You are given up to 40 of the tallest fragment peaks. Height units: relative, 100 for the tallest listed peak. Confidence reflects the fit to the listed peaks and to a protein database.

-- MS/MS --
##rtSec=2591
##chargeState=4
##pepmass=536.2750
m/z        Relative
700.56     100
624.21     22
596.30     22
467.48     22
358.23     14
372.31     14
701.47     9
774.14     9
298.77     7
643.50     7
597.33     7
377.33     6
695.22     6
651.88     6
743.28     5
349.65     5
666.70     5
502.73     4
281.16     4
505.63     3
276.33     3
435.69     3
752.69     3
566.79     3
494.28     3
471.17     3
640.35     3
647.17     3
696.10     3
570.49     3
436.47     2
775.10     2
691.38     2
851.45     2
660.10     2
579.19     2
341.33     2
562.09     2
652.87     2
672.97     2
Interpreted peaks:
640.35 y5
570.49 y9++
651.88 y10++
700.56 y11++
467.48 y11+++
774.14 y12++
624.21 y15+++
596.30 b5
743.28 b6
372.31 b6++
566.79 b9++
597.33 b5 isotope
Top hit: (cam)-SKGEHFPYEQEIKFFAK
Assignment confidence: more likely than not
Lower-ranked matches: SKGEH(cam)FPYEQEIKFFAK (less likely)
From protein: Ryanodine receptor 2 (Ryr2, E9Q401) | Protein positions: 2948-2964

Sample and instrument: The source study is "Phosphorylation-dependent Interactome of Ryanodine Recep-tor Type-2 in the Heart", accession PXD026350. The sample was obtained from Mus musculus. Experimental condition: material: heart ventricle lysate. Digestion: trypsin. Instrument and fragmentation method: LTQ Orbitrap Discovery, CID. Fragments were measured at unit resolution, so match them within 0.5 m/z.